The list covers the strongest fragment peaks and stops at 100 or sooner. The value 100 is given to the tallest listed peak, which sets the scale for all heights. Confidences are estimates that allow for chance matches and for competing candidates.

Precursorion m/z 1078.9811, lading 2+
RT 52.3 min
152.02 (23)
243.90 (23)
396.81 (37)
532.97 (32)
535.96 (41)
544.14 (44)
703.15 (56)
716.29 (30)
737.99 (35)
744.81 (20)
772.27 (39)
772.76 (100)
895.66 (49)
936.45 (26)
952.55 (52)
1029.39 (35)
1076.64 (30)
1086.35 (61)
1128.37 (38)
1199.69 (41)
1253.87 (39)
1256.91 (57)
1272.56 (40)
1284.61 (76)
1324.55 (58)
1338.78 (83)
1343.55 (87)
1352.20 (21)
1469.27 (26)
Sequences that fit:
1) GEGAEGAGGQADAGEAGAAQAAGGAR (toss-up, 60%)
2) something unlisted (toss-up, 40%)
Precursor neutral mass: 2155.948 Da
Assigned peaks: {"b3": 243.90, "y13^2+ or a7": 544.14, "y9": 772.27, "y12": 1029.39, "y13": 1086.35, "b14": 1128.37, "y15": 1272.56, "y16": 1343.55}

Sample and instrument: Source organism: Cupriavidus necator H16. Cell lysis and trypsin digestion by pressure cycling; nanoLC 240 min on Ultimate 3000 with Orbitrap Fusion Lumos, data-dependent OT-IT acquisition; label-free quantification in Proteome Discoverer. Experimental condition: strain: H16 (ATCC 17699); material: cell pellet; medium: defined minimal medium DSM 55 modified. Proteins were cut into peptides with trypsin. Instrument: Orbitrap Fusion Lumos. The fragment scans are low resolution (about ±0.5 m/z).